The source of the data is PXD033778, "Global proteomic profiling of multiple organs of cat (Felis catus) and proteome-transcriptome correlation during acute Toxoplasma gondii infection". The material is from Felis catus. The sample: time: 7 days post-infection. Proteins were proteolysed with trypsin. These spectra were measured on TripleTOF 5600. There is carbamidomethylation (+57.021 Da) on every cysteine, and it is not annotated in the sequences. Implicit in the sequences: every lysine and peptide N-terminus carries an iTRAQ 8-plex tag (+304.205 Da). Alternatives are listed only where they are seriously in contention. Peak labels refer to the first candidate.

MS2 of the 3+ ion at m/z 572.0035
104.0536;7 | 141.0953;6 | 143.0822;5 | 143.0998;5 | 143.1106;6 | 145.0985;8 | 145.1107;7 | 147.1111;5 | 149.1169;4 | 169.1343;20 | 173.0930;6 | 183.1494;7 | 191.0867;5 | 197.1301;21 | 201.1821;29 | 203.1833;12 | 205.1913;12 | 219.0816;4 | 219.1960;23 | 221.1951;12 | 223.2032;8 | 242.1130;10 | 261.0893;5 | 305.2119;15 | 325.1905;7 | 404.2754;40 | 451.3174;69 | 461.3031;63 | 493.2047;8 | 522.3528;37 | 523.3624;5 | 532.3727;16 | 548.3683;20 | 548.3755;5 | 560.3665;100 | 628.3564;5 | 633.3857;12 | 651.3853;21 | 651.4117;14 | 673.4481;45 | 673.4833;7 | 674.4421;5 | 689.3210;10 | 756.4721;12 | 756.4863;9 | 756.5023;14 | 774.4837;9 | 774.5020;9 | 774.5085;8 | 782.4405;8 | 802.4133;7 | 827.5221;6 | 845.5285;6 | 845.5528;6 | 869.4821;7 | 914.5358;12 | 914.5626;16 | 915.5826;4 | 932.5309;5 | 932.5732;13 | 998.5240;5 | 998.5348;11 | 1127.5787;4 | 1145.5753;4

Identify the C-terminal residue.
That is lysine (K).

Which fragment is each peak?
451.3174 y1 +K | 522.3528 y2 +A | 651.3853 y3 +E | 782.4405 y4 +M | 869.4821 y5 +S | 404.2754 b1 +V | 461.3031 b2 +G | 560.3665 b3 +V | 673.4481 b4 +L | 774.5020 b5 +T | 845.5285 b6 +A | 932.5732 b7 +S | 633.3857 y3-H2O | 756.4863 b5-H2O | 827.5221 b6-H2O | 914.5626 b7-H2O | 532.3727 a3 | 145.0985 internal-TA-CO | 173.0930 internal-TA | 261.0893 internal-ME | 104.0536 M immonium | 305.2119 cleaved tag

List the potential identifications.
1) VGVLTASMEAK, very strong

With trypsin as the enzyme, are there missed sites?
Missed cleavages: none.

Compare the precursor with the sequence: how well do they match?
Theoretical m/z = 572.0058, thus error = -4.0 ppm.

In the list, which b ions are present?
b1, b2, b3, b4, b5, b6 and b7.